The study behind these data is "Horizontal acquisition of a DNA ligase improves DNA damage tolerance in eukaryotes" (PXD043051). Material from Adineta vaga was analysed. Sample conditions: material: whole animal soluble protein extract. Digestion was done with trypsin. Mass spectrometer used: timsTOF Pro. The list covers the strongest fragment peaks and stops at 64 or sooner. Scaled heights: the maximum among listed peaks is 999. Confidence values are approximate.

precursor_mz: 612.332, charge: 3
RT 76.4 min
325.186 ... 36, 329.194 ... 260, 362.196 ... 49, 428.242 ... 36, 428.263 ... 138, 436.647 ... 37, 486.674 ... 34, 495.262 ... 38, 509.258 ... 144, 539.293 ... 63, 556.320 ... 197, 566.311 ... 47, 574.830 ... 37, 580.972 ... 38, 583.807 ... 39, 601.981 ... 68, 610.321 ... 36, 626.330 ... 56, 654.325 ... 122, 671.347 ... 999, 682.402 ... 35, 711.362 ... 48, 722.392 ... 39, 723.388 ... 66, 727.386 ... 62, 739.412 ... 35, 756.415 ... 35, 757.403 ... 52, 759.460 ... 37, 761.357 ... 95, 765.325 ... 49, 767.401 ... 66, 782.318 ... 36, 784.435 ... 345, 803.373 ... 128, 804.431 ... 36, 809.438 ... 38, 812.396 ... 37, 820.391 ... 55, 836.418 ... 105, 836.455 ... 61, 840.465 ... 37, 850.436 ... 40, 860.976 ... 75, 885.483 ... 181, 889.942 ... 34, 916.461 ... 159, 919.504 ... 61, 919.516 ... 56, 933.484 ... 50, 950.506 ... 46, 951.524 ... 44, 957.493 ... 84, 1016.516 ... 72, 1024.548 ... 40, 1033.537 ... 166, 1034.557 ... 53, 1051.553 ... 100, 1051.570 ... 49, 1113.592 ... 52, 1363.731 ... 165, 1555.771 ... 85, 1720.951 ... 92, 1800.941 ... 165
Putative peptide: NPLFHLDLTIDQVGPR (firm)
Modifications: none; Share of listed intensity explained: 57%
Peak identities:
325.186 ... 36 b3, 329.194 ... 260 y3, 362.196 ... 49 ?, 428.242 ... 36 ?, 428.263 ... 138 y4, 436.647 ... 37 ?, 486.674 ... 34 ?, 495.262 ... 38 ?, 509.258 ... 144 ?, 539.293 ... 63 y5-NH3, 556.320 ... 197 y5, 566.311 ... 47 ?, 574.830 ... 37 ?, 580.972 ... 38 ?, 583.807 ... 39 ?, 601.981 ... 68 ?, 610.321 ... 36 ?, 626.330 ... 56 ?, 654.325 ... 122 y6-NH3, 671.347 ... 999 y6, 682.402 ... 35 ?, 711.362 ... 48 ?, 722.392 ... 39 b6, 723.388 ... 66 internal-PLFHLD, 727.386 ... 62 ?, 739.412 ... 35 ?, 756.415 ... 35 ?, 757.403 ... 52 ?, 759.460 ... 37 ?, 761.357 ... 95 ?, 765.325 ... 49 ?, 767.401 ... 66 y7-NH3, 782.318 ... 36 ?, 784.435 ... 345 y7, 803.373 ... 128 ?, 804.431 ... 36 ?, 809.438 ... 38 ?, 812.396 ... 37 ?, 820.391 ... 55 b7-NH3, 836.418 ... 105 ?, 836.455 ... 61 ?, 840.465 ... 37 ?, 850.436 ... 40 ?, 860.976 ... 75 y15(2+), 885.483 ... 181 y8, 889.942 ... 34 ?, 916.461 ... 159 ?, 919.504 ... 61 ?, 919.516 ... 56 ?, 933.484 ... 50 b8-NH3, 950.506 ... 46 b8, 951.524 ... 44 ?, 957.493 ... 84 ?, 1016.516 ... 72 ?, 1024.548 ... 40 ?, 1033.537 ... 166 b9-H2O, 1034.557 ... 53 ?, 1051.553 ... 100 b9, 1051.570 ... 49 ?, 1113.592 ... 52 y10, 1363.731 ... 165 y12, 1555.771 ... 85 ?, 1720.951 ... 92 y15, 1800.941 ... 165 ?